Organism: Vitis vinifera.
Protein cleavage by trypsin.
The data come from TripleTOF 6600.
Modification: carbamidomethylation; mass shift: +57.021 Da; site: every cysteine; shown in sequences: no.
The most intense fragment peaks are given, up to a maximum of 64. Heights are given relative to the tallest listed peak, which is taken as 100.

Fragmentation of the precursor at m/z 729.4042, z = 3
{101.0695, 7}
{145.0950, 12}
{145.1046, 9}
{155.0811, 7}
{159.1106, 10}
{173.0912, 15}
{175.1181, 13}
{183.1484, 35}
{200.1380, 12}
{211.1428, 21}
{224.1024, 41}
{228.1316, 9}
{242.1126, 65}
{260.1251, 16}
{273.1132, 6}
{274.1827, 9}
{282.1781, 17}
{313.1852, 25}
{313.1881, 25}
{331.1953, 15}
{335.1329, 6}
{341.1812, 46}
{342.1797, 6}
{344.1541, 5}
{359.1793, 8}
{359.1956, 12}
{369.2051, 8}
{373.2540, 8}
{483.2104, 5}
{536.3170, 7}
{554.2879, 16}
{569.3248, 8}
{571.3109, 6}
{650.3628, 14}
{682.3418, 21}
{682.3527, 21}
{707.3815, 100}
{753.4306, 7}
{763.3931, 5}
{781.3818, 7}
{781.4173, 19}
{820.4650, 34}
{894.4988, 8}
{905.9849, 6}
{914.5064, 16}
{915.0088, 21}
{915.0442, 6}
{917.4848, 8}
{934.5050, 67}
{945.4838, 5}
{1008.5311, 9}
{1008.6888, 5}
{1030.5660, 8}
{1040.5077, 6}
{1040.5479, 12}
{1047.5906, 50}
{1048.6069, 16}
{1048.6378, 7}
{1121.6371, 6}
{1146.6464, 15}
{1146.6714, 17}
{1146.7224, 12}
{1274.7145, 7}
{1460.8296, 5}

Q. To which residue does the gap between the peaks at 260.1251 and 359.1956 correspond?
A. Observed 99.0705, residue mass 99.0684, matched to valine (V).

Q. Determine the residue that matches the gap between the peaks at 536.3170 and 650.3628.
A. The residue matching the gap of 114.0458 is asparagine (N), residue mass 114.0429.

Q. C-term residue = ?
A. That is arginine (R).

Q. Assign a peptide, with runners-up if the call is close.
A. ATSVPIASGQQVLNIGNYVVR (secure)

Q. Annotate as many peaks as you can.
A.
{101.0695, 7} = immonium Q
{145.0950, 12} = a2
{145.1046, 9} = unknown
{155.0811, 7} = b2-H2O
{159.1106, 10} = unknown
{173.0912, 15} = b2
{175.1181, 13} = y1
{183.1484, 35} = int. PI-CO
{200.1380, 12} = int. QV-CO
{211.1428, 21} = int. PI
{224.1024, 41} = unknown
{228.1316, 9} = int. QV
{242.1126, 65} = b3-H2O
{260.1251, 16} = b3
{273.1132, 6} = int. SGQ
{274.1827, 9} = y2
{282.1781, 17} = int. PIA
{313.1852, 25} = unknown
{313.1881, 25} = unknown
{331.1953, 15} = a4
{335.1329, 6} = int. GNY
{341.1812, 46} = b4-H2O
{342.1797, 6} = b4-H2O iso1
{344.1541, 5} = int. ASGQ
{359.1793, 8} = unknown
{359.1956, 12} = b4
{369.2051, 8} = unknown
{373.2540, 8} = y3
{483.2104, 5} = unknown
{536.3170, 7} = y4
{554.2879, 16} = int. PIASGQ
{569.3248, 8} = b6
{571.3109, 6} = unknown
{650.3628, 14} = y5
{682.3418, 21} = unknown
{682.3527, 21} = unknown
{707.3815, 100} = y6
{753.4306, 7} = unknown
{763.3931, 5} = unknown
{781.3818, 7} = unknown
{781.4173, 19} = unknown
{820.4650, 34} = y7
{894.4988, 8} = unknown
{905.9849, 6} = y17-NH3²⁺
{914.5064, 16} = y17²⁺
{915.0088, 21} = y17²⁺ iso1
{915.0442, 6} = unknown
{917.4848, 8} = y8-NH3
{934.5050, 67} = y8
{945.4838, 5} = unknown
{1008.5311, 9} = unknown
{1008.6888, 5} = unknown
{1030.5660, 8} = y9-NH3
{1040.5077, 6} = unknown
{1040.5479, 12} = unknown
{1047.5906, 50} = y9
{1048.6069, 16} = y9 iso1
{1048.6378, 7} = unknown
{1121.6371, 6} = unknown
{1146.6464, 15} = unknown
{1146.6714, 17} = y10
{1146.7224, 12} = unknown
{1274.7145, 7} = y11
{1460.8296, 5} = unknown

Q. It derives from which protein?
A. Aspartyl protease AED3 (AED3_3, A0A438F7U8), residues 110 to 130; it is shared, with other genes numbering 3.

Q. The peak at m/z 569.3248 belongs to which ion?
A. Peak at m/z 569.3248, assigned b6: the first 6 residues (ATSVPI), charge 1+.

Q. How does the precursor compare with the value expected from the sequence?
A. Using the theoretical m/z of 729.4024, one obtains an error of +2.4 ppm.

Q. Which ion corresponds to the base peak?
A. The ion observed at m/z 707.3815 is y6. It represents the last 6 residues (GNYVVR), charge 1+.